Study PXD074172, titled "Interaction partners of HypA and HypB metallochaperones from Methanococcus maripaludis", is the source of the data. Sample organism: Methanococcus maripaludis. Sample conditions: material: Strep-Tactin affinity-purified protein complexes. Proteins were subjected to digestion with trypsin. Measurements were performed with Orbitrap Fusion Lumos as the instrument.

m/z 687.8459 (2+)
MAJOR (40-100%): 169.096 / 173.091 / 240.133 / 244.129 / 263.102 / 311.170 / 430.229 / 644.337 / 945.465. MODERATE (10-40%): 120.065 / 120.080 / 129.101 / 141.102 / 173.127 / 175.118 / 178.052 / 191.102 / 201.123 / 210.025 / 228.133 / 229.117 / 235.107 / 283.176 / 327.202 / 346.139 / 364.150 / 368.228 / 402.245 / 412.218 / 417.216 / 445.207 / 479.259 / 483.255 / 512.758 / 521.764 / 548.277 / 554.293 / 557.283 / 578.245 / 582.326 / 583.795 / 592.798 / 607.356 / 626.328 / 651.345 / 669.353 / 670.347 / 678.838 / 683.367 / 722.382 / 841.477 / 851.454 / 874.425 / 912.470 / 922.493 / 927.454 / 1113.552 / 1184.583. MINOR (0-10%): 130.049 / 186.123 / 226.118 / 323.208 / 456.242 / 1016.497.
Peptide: FDTVDKPAAPAAAT
Confidence in the match: firm
Modified residues: none | Elemental formula: C61H95N15O21 | Monoisotopic mass: 1373.6827 Da | Mass error: -4.0 ppm | From protein: S-layer protein (slp, Q6M088) | Precursor neutral mass: 1373.677 Da | Peptide ends: one end was not made by the enzyme | Order not shown by the fragments: F1-D2, P7-A8
Fragment matches: {"120.065": "y1", "120.080": "F immonium", "141.102": "PA-28 internal", "169.096": "PA internal", "173.091": "y2-18", "173.127": "TV-28 internal", "191.102": "y2", "201.123": "TV internal", "235.107": "a2", "240.133": "PAA internal", "244.129": "y3-18", "263.102": "b2", "311.170": "AAPA internal", "346.139": "b3-18", "364.150": "b3", "368.228": "KPAA internal", "412.218": "y5-18", "430.229": "y5", "445.207": "b4-18", "479.259": "PAAPAA internal", "483.255": "y6-18", "512.758": "b10-18^2", "521.764": "b10^2", "548.277": "b11-18^2", "554.293": "y7-18", "557.283": "b11^2", "578.245": "b5", "583.795": "b12-18^2", "592.798": "b12^2", "651.345": "y8-18", "669.353": "y8", "678.838": "parent-18^2", "874.425": "b8", "912.470": "y10", "927.454": "b9-18", "945.465": "b9", "1113.552": "b11", "1184.583": "b12"}